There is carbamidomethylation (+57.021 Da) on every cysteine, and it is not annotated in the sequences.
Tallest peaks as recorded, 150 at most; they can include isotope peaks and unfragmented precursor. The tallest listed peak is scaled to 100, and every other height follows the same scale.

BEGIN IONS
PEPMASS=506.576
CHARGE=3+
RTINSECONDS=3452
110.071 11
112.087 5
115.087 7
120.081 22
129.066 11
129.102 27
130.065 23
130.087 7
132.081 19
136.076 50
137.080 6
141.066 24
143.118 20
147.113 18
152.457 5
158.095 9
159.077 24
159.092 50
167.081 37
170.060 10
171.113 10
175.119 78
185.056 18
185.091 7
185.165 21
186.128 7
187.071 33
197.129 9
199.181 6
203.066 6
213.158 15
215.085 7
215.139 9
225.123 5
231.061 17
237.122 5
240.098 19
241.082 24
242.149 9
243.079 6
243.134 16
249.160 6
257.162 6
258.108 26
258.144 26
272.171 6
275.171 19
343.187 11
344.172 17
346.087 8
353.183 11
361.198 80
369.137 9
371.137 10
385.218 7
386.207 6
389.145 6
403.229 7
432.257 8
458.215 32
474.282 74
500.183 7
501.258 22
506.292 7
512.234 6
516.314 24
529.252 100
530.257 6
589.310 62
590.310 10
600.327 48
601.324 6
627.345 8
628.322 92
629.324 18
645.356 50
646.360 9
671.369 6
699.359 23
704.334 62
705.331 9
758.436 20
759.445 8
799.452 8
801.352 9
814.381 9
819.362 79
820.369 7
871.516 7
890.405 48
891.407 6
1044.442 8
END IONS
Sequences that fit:
1. WRDAVADDDLWR, 99%
Matched intensity: 59%; Bond coverage: 10 of 11; Precursor neutral mass: 1516.706 Da; Residues the ladder does not order: W1-R2
Assignments: y1 = 175.119; y2 = 361.198; y3 = 474.282; y4 = 589.310; y5 = 704.334; y6 = 819.362; y7 = 890.405; b2 = 343.187; b3 = 458.215; b4 = 529.252; b5 = 628.322; b6 = 699.359; b7 = 814.381; b9 = 1044.442; y1-NH3 = 158.095; y2-NH3 = 344.172; y6-H2O = 801.352; a4 = 501.258; a5 = 600.327; internal AV-CO = 143.118; internal DA-CO = 159.077; internal AV = 171.113; internal DA = 187.071; internal DD-CO = 203.066; internal DD = 231.061; internal AVA = 242.149; internal DDD = 346.087; imm(R-NH3) = 112.087; imm(W) = 159.092; b4 iso1 = 530.257; y4 iso1 = 590.310; b5 iso1 = 629.324; y5 iso1 = 705.331; y6 iso1 = 820.369; y7 iso1 = 891.407

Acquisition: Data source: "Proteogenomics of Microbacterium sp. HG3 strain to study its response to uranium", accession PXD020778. Sample origin: Microbacterium sp. The peptides result from digestion with trypsin. The instrument was Q Exactive HF.